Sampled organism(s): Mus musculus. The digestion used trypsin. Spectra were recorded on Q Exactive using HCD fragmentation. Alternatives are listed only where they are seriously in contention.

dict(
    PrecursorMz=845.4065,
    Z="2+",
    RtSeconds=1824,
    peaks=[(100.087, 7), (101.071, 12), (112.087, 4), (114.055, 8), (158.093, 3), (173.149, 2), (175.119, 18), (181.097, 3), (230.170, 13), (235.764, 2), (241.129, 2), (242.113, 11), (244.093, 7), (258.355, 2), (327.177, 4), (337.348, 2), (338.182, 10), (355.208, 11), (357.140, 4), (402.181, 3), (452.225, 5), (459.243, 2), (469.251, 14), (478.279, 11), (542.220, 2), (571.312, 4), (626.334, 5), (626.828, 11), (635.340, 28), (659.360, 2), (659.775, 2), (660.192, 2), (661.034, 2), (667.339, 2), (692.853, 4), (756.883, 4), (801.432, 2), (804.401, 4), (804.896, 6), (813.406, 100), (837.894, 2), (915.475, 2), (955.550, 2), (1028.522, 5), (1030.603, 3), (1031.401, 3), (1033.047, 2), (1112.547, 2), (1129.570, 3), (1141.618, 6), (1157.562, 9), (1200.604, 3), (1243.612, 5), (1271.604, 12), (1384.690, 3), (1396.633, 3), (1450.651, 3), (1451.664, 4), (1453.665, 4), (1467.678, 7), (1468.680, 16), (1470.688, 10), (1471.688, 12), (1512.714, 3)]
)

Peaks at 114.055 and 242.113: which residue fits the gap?
The distance between the peaks is 128.058, which fits the residue mass of glutamine (Q), 128.059.

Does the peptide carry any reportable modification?
Yes. Mods: acetylation on the N-terminus, a TMT 6/10/11-plex tag on K7 and oxidation on M11.

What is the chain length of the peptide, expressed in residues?
Number of residues: 12.

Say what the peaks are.
y1 175.119, y9²⁺ 667.339, b1 114.055, b2 242.113, b3 357.140, b5 542.220, b7 1028.522, b8 1157.562, b9 1271.604, y1-NH3 158.093, y3-CH4SO 355.208, y3-NH3 402.181, y4-CH4SO 469.251, y6-CH4SO 955.550, y8-CH4SO 1141.618, y9-CH4SO²⁺ 635.340, a8 1129.570, a9 1243.612, prec-CH4SO²⁺ 813.406, Q immonium 101.071, R-NH3 immonium 112.087, whole tag 230.170

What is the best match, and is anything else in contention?
[Acetyl]-AQDQGEK[TMT6plex]ENPM[Oxidation]R
Est. probability: 99%
Other candidates: none

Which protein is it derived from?
Large ribosomal subunit protein uL5 (Rpl11, Q9CXW4), residues 2 to 13.

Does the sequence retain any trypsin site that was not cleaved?
1; cleavage was missed after K7.